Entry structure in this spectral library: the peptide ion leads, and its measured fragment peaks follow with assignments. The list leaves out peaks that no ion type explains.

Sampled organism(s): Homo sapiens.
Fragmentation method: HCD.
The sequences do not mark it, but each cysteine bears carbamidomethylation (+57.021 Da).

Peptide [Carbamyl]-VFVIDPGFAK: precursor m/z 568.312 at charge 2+
120.081	27	immonium F
129.102	3	y1-H2O
130.086	2	y1-NH3
143.082	16	b1
147.113	4	y1
155.082	3	PG internal
201.123	3	y2-NH3
213.087	1	DP internal
218.150	7	y2
219.149	20	FV-CO internal
229.118	2	ID internal
247.144	11	FV internal
270.109	4	DPG internal
290.150	28	b2
302.150	13	PGF internal
328.187	1	VID internal
361.225	1	a3
365.218	6	y3
373.187	12	PGFA internal
389.218	3	b3
417.177	3	DPGF internal
422.240	6	y4
475.258	1	FVID internal
519.292	100	y5
616.312	1	y6-H2O
617.294	1	y6-NH3
634.320	11	y6
747.404	13	y7
846.472	7	y8
993.544	4	y9
Est. probability: 99%

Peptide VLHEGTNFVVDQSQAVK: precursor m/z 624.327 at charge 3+
101.072	7	immonium Q
110.072	27	immonium H
120.081	100	immonium F
129.103	58	y1-H2O
130.087	17	y1-NH3
147.113	22	y1
185.165	8	a2
244.093	7	DQ internal
246.181	8	y2
317.219	10	y3
343.162	7	VDQ internal
350.219	9	b3
376.190	7	b7++
445.277	7	y4
449.727	9	b8++
479.261	11	b4
532.310	21	y5
643.341	10	y6-NH3
660.368	23	y6
733.365	12	b7-H2O
751.374	53	b7
775.395	59	y7
857.440	7	y8-NH3
870.447	16	a8
874.464	99	y8
898.442	88	b8
973.540	13	y9
997.510	20	b9
Est. probability: 99%